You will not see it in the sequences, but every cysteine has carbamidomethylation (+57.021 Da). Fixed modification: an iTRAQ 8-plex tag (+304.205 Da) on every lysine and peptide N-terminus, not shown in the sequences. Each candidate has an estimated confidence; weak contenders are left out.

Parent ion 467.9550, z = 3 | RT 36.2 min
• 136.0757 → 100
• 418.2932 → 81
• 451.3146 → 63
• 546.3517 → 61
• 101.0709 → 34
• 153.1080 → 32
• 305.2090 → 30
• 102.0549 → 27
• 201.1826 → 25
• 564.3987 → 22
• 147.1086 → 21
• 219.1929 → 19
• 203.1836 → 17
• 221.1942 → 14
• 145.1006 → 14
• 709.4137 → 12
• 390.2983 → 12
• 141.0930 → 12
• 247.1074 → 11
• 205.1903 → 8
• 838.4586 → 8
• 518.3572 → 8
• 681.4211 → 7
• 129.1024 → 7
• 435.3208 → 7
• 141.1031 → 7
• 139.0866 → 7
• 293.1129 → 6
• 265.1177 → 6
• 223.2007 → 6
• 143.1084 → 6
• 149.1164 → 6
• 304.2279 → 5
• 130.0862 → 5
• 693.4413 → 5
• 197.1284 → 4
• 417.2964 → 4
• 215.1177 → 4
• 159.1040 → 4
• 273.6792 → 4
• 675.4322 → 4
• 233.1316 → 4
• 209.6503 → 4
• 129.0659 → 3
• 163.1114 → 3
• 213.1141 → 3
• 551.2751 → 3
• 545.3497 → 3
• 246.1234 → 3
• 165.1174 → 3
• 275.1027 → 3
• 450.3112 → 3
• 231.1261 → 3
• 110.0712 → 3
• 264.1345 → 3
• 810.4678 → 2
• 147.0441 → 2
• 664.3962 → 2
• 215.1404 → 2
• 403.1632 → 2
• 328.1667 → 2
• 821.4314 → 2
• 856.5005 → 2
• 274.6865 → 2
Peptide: LAGYELK
How sure: 0.55
Other contenders: LAGYLEK [0.20]
The order of two neighbouring residues is in doubt.
Fragment matches, assuming the first:
- 101.0709: AG-CO internal
- 102.0549: E immonium
- 129.0659: AG internal
- 136.0757: Y immonium
- 265.1177: YE-CO internal
- 275.1027: YE-H2O internal
- 293.1129: YE internal
- 305.2090: whole tag
- 390.2983: a1
- 418.2932: b1
- 451.3146: y1
- 518.3572: a3
- 546.3517: b3
- 564.3987: y2
- 675.4322: y3-H2O
- 681.4211: a4
- 693.4413: y3
- 709.4137: b4
- 838.4586: b5
- 856.5005: y4

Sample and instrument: The sample was taken from Capra hircus. Experimental condition: strain: Anhui white goat; material: ovary; itraq mix: prepubertal and pubertal ovaries. The proteins underwent trypsin digestion. These spectra were measured on Q Exactive HF.